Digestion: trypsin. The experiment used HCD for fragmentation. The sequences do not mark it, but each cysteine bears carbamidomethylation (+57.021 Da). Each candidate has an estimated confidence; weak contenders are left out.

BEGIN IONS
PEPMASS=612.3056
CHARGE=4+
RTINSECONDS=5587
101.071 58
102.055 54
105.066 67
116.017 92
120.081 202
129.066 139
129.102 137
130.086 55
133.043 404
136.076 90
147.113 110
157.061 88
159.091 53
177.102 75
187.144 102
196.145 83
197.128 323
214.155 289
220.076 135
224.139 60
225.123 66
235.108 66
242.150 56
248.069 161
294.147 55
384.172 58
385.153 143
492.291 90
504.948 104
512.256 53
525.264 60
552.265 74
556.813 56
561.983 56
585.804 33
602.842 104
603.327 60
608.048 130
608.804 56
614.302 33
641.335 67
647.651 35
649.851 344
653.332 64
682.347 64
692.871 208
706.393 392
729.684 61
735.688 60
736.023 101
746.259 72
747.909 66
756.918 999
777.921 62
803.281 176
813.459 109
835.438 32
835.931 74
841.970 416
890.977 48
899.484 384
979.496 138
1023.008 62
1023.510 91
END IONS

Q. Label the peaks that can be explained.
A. 101.071 -> a1 | 102.055 -> Imm-E | 129.066 -> internal-AG | 129.102 -> y1-H2O | 130.086 -> y1-NH3 | 133.043 -> Imm-C(cam) | 147.113 -> y1 | 159.091 -> Imm-W | 214.155 -> a2 | 220.076 -> internal-CS-CO | 224.139 -> b2-H2O | 225.123 -> b2-NH3 | 242.150 -> b2 | 248.069 -> internal-CS | 384.172 -> b3-H2O | 385.153 -> b3-NH3 | 492.291 -> y9++ | 504.948 -> y13+++ | 556.813 -> y10++ | 608.048 -> precursor-NH3++++ | 641.335 -> y11-NH3++ | 649.851 -> y11++ | 653.332 -> y17+++ | 682.347 -> y18+++ | 706.393 -> y12++ | 735.688 -> y19+++ | 736.023 -> y19+++ 13C | 746.259 -> b6-H2O | 747.909 -> y13-H2O++ | 756.918 -> y13++ | 803.281 -> b7-H2O | 813.459 -> y14++ | 841.970 -> y15++ | 890.977 -> y16-NH3++ | 899.484 -> y16++ | 979.496 -> y17++ | 1023.008 -> y18++ | 1023.510 -> y18++ 13C

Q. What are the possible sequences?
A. {"QICSCDGLTIWEERGRPIAGK": 0.99}

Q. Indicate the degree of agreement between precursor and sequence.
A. The theoretical value, m/z 612.3046, yields a relative error of +1.6 ppm.

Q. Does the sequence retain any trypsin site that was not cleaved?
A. 1 altogether: after R14.

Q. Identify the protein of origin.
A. Copper chaperone for superoxide dismutase (CCS, O14618), residues 242 to 262.

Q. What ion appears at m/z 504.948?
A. Assignment for m/z 504.948: y13+++, i.e. the last 13 residues (TIWEERGRPIAGK), charge 3+.